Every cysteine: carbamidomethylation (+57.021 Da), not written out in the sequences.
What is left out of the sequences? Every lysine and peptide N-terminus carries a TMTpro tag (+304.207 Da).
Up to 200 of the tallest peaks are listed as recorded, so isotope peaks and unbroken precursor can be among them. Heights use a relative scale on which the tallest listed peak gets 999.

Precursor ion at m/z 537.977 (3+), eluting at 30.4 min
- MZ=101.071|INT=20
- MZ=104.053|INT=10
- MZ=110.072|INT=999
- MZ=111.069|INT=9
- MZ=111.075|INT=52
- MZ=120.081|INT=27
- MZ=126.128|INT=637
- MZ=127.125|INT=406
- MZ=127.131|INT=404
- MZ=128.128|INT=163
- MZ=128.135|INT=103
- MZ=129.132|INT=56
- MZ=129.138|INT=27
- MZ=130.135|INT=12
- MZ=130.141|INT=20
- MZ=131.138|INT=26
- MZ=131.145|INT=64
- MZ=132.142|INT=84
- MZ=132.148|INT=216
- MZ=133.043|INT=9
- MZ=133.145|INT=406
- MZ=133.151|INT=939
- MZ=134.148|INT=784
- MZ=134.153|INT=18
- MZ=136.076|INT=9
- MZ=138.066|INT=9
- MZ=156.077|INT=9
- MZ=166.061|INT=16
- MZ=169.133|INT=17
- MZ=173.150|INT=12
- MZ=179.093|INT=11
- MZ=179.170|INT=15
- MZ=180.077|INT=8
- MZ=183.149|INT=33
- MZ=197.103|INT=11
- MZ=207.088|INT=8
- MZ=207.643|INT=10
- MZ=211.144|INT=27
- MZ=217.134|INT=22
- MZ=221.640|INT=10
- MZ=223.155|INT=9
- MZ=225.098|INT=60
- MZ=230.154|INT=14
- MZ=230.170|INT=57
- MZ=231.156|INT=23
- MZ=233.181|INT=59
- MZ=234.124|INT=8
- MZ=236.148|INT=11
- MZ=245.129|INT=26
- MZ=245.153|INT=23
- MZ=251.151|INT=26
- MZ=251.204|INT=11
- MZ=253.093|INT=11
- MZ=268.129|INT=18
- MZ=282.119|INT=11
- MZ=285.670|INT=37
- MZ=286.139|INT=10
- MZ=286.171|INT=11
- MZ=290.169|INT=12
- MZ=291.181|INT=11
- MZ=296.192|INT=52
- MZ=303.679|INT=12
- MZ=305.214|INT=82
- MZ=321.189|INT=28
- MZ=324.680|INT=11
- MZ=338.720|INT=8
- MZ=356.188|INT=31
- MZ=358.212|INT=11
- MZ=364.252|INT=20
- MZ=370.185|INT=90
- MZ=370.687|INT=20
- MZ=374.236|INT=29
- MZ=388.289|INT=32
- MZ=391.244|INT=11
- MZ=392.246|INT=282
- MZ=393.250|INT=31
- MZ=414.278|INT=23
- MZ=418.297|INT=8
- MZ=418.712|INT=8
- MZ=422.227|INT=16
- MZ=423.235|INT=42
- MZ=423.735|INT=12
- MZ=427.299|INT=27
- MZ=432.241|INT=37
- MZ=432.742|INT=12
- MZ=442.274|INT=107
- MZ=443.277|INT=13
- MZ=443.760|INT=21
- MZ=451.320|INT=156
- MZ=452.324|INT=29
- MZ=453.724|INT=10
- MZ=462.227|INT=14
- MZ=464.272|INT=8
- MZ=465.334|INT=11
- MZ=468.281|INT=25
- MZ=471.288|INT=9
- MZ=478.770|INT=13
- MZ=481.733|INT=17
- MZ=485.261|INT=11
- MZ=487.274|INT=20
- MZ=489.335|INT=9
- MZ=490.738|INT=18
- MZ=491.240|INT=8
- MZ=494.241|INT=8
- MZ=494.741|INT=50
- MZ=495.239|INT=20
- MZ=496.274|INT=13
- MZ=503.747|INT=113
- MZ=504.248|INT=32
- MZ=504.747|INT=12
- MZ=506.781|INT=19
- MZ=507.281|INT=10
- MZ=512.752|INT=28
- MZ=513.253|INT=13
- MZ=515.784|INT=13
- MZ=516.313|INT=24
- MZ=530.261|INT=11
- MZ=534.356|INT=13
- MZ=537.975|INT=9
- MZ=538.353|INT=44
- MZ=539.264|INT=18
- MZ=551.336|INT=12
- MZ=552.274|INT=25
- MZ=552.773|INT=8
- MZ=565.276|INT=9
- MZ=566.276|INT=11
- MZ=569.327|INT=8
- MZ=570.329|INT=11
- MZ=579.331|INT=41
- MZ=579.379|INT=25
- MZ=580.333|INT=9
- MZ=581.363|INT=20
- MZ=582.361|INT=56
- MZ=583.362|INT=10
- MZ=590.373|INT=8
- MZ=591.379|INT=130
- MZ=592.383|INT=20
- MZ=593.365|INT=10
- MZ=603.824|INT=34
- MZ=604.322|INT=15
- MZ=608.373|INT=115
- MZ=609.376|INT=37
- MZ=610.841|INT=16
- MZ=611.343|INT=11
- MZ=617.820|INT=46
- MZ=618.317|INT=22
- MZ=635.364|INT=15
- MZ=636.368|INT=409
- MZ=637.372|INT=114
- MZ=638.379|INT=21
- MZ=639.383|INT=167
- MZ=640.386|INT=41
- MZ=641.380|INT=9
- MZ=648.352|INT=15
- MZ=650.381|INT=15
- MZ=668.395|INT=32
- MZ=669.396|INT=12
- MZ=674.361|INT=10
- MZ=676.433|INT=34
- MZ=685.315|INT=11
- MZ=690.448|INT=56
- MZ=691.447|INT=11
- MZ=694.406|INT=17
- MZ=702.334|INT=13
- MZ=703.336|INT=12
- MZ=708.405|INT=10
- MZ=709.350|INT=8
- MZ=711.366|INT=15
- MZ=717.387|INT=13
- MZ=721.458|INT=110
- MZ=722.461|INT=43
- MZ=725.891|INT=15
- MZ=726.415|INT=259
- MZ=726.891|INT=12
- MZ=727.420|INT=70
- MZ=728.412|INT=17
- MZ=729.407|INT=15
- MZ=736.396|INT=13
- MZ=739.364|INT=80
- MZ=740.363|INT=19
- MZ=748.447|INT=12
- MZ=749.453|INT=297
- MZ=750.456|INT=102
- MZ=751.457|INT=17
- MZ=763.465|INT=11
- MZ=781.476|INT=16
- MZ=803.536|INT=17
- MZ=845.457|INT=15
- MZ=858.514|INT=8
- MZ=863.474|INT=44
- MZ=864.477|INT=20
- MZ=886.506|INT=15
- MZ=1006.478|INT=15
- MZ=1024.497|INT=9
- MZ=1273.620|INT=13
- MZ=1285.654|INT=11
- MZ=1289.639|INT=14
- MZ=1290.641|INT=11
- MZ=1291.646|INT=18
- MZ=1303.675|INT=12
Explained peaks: 451.320 -> y1 +K, 582.361 -> y2 +M, 639.383 -> y3 +G, 726.415 -> y4 +S, 863.474 -> y5 +H, 432.241 -> y5^2, 610.841 -> y8^2 +PFL, 392.246 -> b1 +S, 636.368 -> b3 +PF, 749.453 -> b4 +L, 886.506 -> b5 +H, 443.760 -> b5^2, 487.274 -> b6^2 +S, 515.784 -> b7^2 +G, 708.405 -> y4-H2O, 845.457 -> y5-H2O, 423.235 -> y5-H2O^2, 471.288 -> b2-H2O, 506.781 -> b7-H2O^2, 364.252 -> a1, 608.373 -> a3, 721.458 -> a4, 858.514 -> a5, 537.975 -> parent^3, 197.103 -> int. HS-CO, 207.088 -> int. HS-H2O, 217.134 -> int. PF-CO, 223.155 -> int. LH-CO, 225.098 -> int. HS, 245.129 -> int. PF, 251.151 -> int. LH, 282.119 -> int. HSG, 358.212 -> int. PFL, 104.053 -> immonium M, 110.072 -> immonium H, 120.081 -> immonium F, 305.214 -> cleaved tag, 126.128 -> reporter ion, 127.125 -> reporter ion, 127.131 -> reporter ion, 128.128 -> reporter ion, 128.135 -> reporter ion, 129.132 -> reporter ion, 129.138 -> reporter ion, 130.135 -> reporter ion, 130.141 -> reporter ion, 131.138 -> reporter ion, 131.145 -> reporter ion, 132.142 -> reporter ion, 132.148 -> reporter ion, 133.145 -> reporter ion, 133.151 -> reporter ion, 134.148 -> reporter ion, 134.153 -> reporter ion, 111.075 -> immonium H M+1, 393.250 -> b1 M+1, 423.735 -> y5-H2O^2 M+1, 432.742 -> y5^2 M+1, 452.324 -> y1 M+1, 507.281 -> b7-H2O^2 M+1, 583.362 -> y2 M+1, 609.376 -> a3 M+1, 611.343 -> y8^2 M+1, 637.372 -> b3 M+1, 638.379 -> b3 M+2, 640.386 -> y3 M+1, 722.461 -> a4 M+1, 727.420 -> y4 M+1, 750.456 -> b4 M+1, 751.457 -> b4 M+2, 864.477 -> y5 M+1
Best match: SPFLHSGMK
Est. probability: 0.99
PTMs: only the fixed ones
Bond coverage: 7 of 8
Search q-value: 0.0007
Protein: AT-rich interactive domain-containing protein 1A (ARID1A, O14497)
Protein's organism: Homo sapiens
Measured neutral mass: 1610.909 Da

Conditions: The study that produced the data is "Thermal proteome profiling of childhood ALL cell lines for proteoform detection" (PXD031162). Organism of origin: Homo sapiens. Cells heated 3 min at 8 temperatures (41–63 °C), freeze-thaw lysis, soluble fraction digested with Lys-C/trypsin, TMTpro 16-plex labeled (two cell lines per set), HiRIEF fractionation (pI 3-10), nanoLC C18 on Q Exactive HF, DDA top5 HCD. Proteins were digested with trypsin. Tandem mass spectra were obtained on Q Exactive HF by means of HCD fragmentation.